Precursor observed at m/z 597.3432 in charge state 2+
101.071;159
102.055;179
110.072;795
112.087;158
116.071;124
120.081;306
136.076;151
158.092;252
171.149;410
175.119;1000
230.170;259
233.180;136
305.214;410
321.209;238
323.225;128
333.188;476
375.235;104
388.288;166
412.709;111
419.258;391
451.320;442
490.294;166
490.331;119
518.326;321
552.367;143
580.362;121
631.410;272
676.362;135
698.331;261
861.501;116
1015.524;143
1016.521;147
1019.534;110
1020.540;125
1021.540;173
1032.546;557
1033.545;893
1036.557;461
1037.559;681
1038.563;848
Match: [TMTpro]-NVLTESAR
Estimated probability: 98%
Could also be: none
Modified residues: a TMTpro tag on the N-terminus | Elemental formula: C44[13C]7H89N13[15N]2O17 | Monoisotopic mass: 1192.6736 Da | Precursor mass error: -1.5 ppm | Matched intensity: 31% | Cleavages seen: 5 of 7 | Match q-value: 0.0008 | From protein: Glutamine amidotransferase-like class 1 domain-containing protein 3, mitochondrial (GATD3, P0DPI2) | Protein positions: 104-111 | Taxon: Homo sapiens | Observed mass: 1192.672 Da | Order taken from the database: T4-E5, S6-A7
Labelled peaks: 102.06 Imm-E | 112.09 Imm-R-NH3 | 158.09 y1-NH3 | 175.12 y1 | 305.21 cleaved tag | 333.19 y3 | 419.26 b1 | 490.33 a2 | 518.33 b2 | 631.41 b3 | 676.36 y6 | 861.50 b5

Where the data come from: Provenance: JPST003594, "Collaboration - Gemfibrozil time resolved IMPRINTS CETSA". Species sampled: Homo sapiens. Sample conditions: strain: PC3; fraction: 7. Protein cleavage by trypsin. Instrument and fragmentation method: Q Exactive, HCD.